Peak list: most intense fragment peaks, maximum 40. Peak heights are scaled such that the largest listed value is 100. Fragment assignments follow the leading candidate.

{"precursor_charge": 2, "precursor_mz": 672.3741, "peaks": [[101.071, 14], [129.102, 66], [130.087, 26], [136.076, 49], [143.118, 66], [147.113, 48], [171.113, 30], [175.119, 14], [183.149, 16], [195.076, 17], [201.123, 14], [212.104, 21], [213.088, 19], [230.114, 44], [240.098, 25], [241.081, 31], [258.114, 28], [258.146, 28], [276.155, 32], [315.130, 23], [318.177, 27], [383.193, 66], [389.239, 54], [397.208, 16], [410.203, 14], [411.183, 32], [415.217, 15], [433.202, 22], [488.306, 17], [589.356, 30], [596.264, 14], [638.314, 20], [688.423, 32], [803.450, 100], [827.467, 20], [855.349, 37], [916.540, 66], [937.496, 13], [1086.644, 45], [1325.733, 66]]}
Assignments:
803.450 y7
143.118 internal-GL-CO
916.540 y8
129.102 y1-H2O
389.239 y3
147.113 y1
1086.644 y10
230.114 a2
276.155 y2
688.423 y6
411.183 b4-NH3
241.081 b2-NH3
171.113 internal-GL
589.356 y5
258.146 y2-H2O
130.087 y1-NH3
240.098 b2-H2O
315.130 b3
638.314 b6-H2O
488.306 y4
415.217 internal-DVTV
101.071 a1
201.123 internal-VT
410.203 b4-H2O
937.496 b9-H2O
Putative IDs:
  QEGLIDVTVLEK (high, 99%)
Modified residues: none | Molecular formula: C59H102N14O21 | Monoisotopic mass: 1342.7344 Da | Matched intensity: 67% | Protein: Heme-degrading monooxygenase HmoA (hmoA, O31534) | Location: 31-42 | Species: Bacillus subtilis | Observed mass: 1342.734 Da

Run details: Sample source (organism): Bacillus subtilis subsp. subtilis str. 168. The sample: strain: 168. Digestion enzyme: trypsin. Acquired on Q Exactive.